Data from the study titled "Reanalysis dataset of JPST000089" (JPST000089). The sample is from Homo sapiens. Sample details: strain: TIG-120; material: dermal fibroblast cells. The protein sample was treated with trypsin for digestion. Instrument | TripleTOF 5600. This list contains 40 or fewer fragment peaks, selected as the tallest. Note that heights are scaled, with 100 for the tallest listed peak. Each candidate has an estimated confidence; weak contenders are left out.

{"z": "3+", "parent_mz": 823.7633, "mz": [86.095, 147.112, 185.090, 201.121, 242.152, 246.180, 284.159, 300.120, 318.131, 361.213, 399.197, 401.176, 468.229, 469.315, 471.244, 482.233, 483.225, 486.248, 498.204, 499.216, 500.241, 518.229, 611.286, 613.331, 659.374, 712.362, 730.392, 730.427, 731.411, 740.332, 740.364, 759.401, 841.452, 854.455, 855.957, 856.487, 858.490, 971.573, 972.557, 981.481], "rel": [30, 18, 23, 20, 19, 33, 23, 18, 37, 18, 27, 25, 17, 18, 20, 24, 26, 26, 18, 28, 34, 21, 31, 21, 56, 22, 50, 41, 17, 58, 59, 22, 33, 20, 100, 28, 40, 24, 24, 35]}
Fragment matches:
147.112  y1 +K
246.180  y2 +V
361.213  y3 +D
659.374  y6 +GQL
855.957  y16^2
318.131  b3 +TTD
759.401  b7
841.452  y8-17
185.090  b2-18
300.120  b3-18
500.241  b5-18
613.331  b6-18
471.244  DLEL internal
86.095  imm(L/I)
Candidate: TTDLSIQPPSTDLELQAGQLDVK (prob. 90%)
Error: +1.4 ppm; Intensity explained: 38%; Cleavages seen: 6 of 22; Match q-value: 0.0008; Protein match: Protein AHNAK2 (AHNAK2, Q8IVF2); Location: 1373-1395; Organism: Homo sapiens; Precursor neutral mass: 2468.268 Da